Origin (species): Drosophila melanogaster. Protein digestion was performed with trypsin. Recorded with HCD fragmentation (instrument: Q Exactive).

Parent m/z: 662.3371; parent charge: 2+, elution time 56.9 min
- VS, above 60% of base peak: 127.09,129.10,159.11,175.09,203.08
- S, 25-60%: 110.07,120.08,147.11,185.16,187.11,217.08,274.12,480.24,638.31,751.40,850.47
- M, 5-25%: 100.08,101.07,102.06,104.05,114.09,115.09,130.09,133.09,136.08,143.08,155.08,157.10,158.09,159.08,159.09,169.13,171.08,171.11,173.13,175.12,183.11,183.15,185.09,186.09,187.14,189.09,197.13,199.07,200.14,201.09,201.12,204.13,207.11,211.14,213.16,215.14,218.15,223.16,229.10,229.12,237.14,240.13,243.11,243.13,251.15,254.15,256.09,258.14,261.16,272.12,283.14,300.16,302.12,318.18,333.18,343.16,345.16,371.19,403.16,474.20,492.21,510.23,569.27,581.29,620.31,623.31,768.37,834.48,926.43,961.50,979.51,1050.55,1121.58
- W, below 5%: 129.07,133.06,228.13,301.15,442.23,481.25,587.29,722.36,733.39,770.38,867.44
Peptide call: AMAAEVIGTFGEK (confident)
Calculated monoisotopic mass: 1322.6540 Da | Matched intensity: 47% | Stretches of unproven order: A1-M2, G11-E12
Annotation:
immonium E 102.06
immonium M 104.05
immonium F 120.08
y1-H2O 129.10
y1-NH3 130.09
y1 147.11
a2 175.09
b2 203.08
y2-H2O 258.14
internal AAE 272.12
b3 274.12
internal AEV 300.16
y3 333.18
b4 345.16
internal AAEV 371.19
internal MAAE 403.16
b5 474.20
y4 480.24
y9-H2O++ 481.25
y5 581.29
y6-H2O 620.31
y6 638.31
y7-H2O 733.39
y7 751.40
y8 850.47
y9-H2O 961.50
y9 979.51
y10 1050.55
y11 1121.58